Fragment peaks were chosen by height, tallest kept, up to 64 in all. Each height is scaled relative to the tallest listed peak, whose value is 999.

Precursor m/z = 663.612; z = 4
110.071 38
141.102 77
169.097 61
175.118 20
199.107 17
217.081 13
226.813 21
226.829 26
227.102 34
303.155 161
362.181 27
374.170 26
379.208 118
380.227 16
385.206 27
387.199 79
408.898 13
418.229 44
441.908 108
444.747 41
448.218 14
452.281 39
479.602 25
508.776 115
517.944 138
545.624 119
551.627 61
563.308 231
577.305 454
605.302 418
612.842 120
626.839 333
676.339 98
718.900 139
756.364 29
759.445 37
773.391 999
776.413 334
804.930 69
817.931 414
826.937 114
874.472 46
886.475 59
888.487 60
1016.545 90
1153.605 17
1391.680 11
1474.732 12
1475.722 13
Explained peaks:
- 175.12: y1 +R
- 379.21: y3 +FG
- 605.30: y5 +PE
- 303.16: y5²⁺
- 676.34: y6 +A
- 773.39: y7 +P
- 387.20: y7²⁺
- 886.48: y8 +L
- 452.28: b1 +[TMTpro]-F
- 759.45: b4 +IGH
- 380.23: b4²⁺
- 888.49: b5 +E
- 444.75: b5²⁺
- 1016.55: b6 +Q
- 508.78: b6²⁺
- 1153.61: b7 +H
- 577.31: b7²⁺
- 385.21: b7³⁺
- 626.84: b8²⁺ +V
- 418.23: b8³⁺
- 441.91: b9³⁺ +A
- 718.90: b10²⁺ +L
- 479.60: b10³⁺
- 776.41: b11²⁺ +D
- 517.94: b11³⁺
- 826.94: b12²⁺ +T
- 551.63: b12³⁺
- 362.18: y3-NH3
- 756.36: y7-NH3
- 817.93: b12-H2O²⁺
- 874.47: b13-H2O²⁺
- 141.10: internal-PA-CO
- 169.10: internal-PA
- 199.11: internal-PE-CO
- 217.08: internal-DT
- 227.10: internal-PE
- 374.17: internal-PEF
- 110.07: imm(H)
Best candidate: [TMTpro]-FIGHEQHVALDTLLPAPEFGR [very strong]
Formula: C116[13C]7H188N30[15N]2O33
Matched intensity: 88%
Backbone bonds with an ion: 16 of 20
Precursor neutral mass: 2650.419 Da

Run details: The peptides result from digestion with trypsin. The instrument was Orbitrap Fusion Lumos.